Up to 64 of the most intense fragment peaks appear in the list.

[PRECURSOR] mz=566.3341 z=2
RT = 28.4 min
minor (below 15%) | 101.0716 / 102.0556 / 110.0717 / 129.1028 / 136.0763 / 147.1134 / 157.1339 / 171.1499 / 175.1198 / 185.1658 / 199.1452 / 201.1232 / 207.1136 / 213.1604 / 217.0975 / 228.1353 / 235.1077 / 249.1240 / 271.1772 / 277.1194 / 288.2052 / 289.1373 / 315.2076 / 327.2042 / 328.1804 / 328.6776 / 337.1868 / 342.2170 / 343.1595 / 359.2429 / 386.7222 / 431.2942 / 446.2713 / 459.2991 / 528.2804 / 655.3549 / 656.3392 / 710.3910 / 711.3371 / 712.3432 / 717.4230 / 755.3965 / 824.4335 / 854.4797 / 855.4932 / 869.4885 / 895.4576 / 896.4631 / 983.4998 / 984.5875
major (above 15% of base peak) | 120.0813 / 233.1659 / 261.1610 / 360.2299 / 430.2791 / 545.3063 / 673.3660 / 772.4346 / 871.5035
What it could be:
* FLVVQDAALR (firm)
PTMs: none
Molecular formula: C52H86N14O14
Matched intensity: 92%
Bond coverage: 9 of 9
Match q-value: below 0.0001
Protein's organism: Nitratidesulfovibrio vulgaris
Precursor neutral mass: 1130.654 Da
Fragment assignments: y1 175.1198, y2 288.2052, y3 359.2429, y4 430.2791, y5 545.3063, y6 673.3660, y6(2+) 337.1868, y7 772.4346, y7(2+) 386.7222, y8 871.5035, y9 984.5875, b2 261.1610, b3 360.2299, b4 459.2991, y2-NH3 271.1772, y5-NH3 528.2804, y6-H2O 655.3549, y6-NH3 656.3392, y6-H2O(2+) 328.1804, y8-NH3 854.4797, b3-H2O 342.2170, a2 233.1659, internal VV-CO 171.1499, internal LV-CO 185.1658, internal VV 199.1452, internal LV 213.1604, internal VQ 228.1353, internal VVQ 327.2042, imm Q 101.0716, imm F 120.0813

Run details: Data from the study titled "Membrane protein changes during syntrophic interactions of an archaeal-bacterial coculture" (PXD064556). The study's record names Nitratidesulfovibrio vulgaris str. Hildenborough and Methanococcus maripaludis S2. The sample: material: whole cells; medium: CCMA medium, anaerobic, 37 °C; time: stationary phase. The enzyme used for digestion was trypsin. Precursors were fragmented using HCD; instrument: Orbitrap Exploris 480.